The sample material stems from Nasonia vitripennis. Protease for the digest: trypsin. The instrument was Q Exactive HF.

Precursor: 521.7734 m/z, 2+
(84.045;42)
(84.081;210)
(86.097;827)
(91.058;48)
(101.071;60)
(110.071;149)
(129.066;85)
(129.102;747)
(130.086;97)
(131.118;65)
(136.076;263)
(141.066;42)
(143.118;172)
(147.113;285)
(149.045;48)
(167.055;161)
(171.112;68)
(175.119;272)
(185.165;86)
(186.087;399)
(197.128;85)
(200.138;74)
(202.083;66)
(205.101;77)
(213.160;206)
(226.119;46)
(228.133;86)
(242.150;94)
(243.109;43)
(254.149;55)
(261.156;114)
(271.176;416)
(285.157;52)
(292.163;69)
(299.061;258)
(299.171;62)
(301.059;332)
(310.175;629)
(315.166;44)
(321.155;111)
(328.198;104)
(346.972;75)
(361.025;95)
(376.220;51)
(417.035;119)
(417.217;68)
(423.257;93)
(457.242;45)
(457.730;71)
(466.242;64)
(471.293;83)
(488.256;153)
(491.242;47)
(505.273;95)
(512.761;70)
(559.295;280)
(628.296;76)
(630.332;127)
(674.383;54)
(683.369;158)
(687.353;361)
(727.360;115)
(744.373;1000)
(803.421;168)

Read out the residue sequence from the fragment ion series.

The neutral mass of the precursor (m/z 521.7734, 2+) is 1041.532 Da.

Starting from water plus a proton (19.018), the y series reads from the C-terminus:
y1 175.119: +156.101 = R
y3 417.217: +242.098 = a mass that would fit N + Q
y4 488.256: +71.039 = A
y5 559.295: +71.039 = A
y6 630.332: +71.037 = A
y7 687.353: +57.021 = G
y8 744.373: +57.020 = G
The last y ion falls 298.17 short of MH+, which corresponds to residues left unassigned

b series, reading in from the N-terminus, initial value a proton (1.007):
b? 129.066: +128.059 = a mass that would fit Q, or A + G
b? 186.087: +57.021 = G
b? 299.171: +113.084 = L/I

From these steps alone: (128.059 Da)GLGGAAA(242.098 Da)R. I and L are not distinguished.

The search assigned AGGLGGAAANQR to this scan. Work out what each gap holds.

- AG: calculated 128.059, observed 128.059
- NQ: calculated 242.102, observed 242.098
Whole peptide: calculated 1041.532 Da, measured 1041.532.

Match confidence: 99%
What each peak is:
84.045,Q-NH3 immonium
86.097,L/I immonium
101.071,a2
129.066,b2
175.119,y1
186.087,b3
228.133,GGL internal
271.176,a4
285.157,GGLG internal
299.171,b4
417.217,y3
466.242,b7-H2O
488.256,y4
559.295,y5
630.332,y6
687.353,y7
744.373,y8